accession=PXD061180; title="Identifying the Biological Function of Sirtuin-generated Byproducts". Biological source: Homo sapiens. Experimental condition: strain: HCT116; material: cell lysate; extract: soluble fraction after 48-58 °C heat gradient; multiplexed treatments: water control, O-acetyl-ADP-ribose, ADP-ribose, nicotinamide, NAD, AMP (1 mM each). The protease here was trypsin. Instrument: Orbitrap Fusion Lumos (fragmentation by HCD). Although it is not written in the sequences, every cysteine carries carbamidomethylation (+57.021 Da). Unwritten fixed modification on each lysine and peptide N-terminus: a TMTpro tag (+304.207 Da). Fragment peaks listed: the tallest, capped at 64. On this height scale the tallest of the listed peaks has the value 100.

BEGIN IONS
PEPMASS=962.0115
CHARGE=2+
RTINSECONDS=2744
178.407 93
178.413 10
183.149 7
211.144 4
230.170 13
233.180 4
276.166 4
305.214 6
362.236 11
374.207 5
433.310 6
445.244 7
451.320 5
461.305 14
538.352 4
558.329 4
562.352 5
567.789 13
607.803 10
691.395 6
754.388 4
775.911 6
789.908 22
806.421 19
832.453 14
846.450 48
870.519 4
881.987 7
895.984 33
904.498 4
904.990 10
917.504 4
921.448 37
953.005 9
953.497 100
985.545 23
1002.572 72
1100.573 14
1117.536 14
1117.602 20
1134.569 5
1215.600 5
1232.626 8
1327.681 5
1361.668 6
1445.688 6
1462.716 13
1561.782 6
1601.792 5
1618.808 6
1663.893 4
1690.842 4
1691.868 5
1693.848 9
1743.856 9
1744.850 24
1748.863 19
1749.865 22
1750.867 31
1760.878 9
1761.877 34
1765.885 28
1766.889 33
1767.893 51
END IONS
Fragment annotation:
1002.572 → y9
1117.602 → y10
1232.626 → y11
1361.668 → y12
1462.716 → y13
1561.782 → y14
362.236 → b1
461.305 → b2
562.352 → b3
691.395 → b4
806.421 → b5
921.448 → b6
1134.569 → b8
567.789 → b8^2
754.388 → b11^2
789.908 → b12^2
846.450 → b13^2
895.984 → b14^2
985.545 → y9-17
1100.573 → y10-17
1215.600 → y11-17
1445.688 → y13-17
1117.536 → b8-17
607.803 → b9-17^2
1327.681 → b10-17
433.310 → a2
953.005 → precursor-18^2
953.497 → precursor-17^2
183.149 → PI-28 internal
211.144 → PI internal
374.207 → PIY internal
445.244 → PIYA internal
558.329 → PIYAL internal
305.214 → cleaved tag
Potential peptides:
* GVTEDDGRPIYALVN - 99%
PTMs: only the fixed ones | Theoretical neutral mass: 1922.0070 Da | Precursor mass error: +0.8 ppm | Intensity explained: 54% | Cleavages seen: 11 of 14 | Protein's organism: Homo sapiens | Peptide ends: one end was not made by the enzyme | Order not fixed by the main ion series: G7-R8, P9-Y11